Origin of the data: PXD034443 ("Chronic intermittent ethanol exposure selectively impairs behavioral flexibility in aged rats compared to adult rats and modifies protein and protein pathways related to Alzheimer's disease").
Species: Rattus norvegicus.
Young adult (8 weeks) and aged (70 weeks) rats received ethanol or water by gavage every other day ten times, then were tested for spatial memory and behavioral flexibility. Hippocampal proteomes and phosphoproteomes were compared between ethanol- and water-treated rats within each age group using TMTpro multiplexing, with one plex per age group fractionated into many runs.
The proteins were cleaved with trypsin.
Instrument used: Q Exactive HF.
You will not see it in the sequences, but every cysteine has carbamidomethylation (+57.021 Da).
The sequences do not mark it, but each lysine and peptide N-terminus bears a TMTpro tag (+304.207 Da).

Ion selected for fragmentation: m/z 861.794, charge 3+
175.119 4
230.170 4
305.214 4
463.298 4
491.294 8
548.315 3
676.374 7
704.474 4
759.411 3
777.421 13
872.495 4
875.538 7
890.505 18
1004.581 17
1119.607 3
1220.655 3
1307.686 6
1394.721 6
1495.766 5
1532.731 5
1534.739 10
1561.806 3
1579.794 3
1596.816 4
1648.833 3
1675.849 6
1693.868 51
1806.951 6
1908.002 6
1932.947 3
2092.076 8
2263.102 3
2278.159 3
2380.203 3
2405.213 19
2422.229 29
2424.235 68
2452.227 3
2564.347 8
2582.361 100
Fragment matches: y1 +R at 175.119, y3 +PK at 704.474, y5 +GN at 875.538, y6 +E at 1004.581, y7 +D at 1119.607, y8 +T at 1220.655, y9 +S at 1307.686, y10 +S at 1394.721, y11 +T at 1495.766, y12 +T at 1596.816, y13 +P at 1693.868, y14 +L at 1806.951, y15 +T at 1908.002, b1 +W at 491.294, b2 +G at 548.315, b3 +Q at 676.374, b4 +T at 777.421, b5 +L at 890.505, b12 at 1579.794, y13-H2O at 1675.849, b4-H2O at 759.411, b5-H2O at 872.495, a1 at 463.298, tag ion at 305.214
What it could be:
- WGQTLPTTSSTDEGNPKR: 99%
Elemental formula: C99[13C]14H181N27[15N]4O37
Theoretical neutral mass: 2582.3586 Da
Explained intensity: 42%
Bonds covered: 15 of 17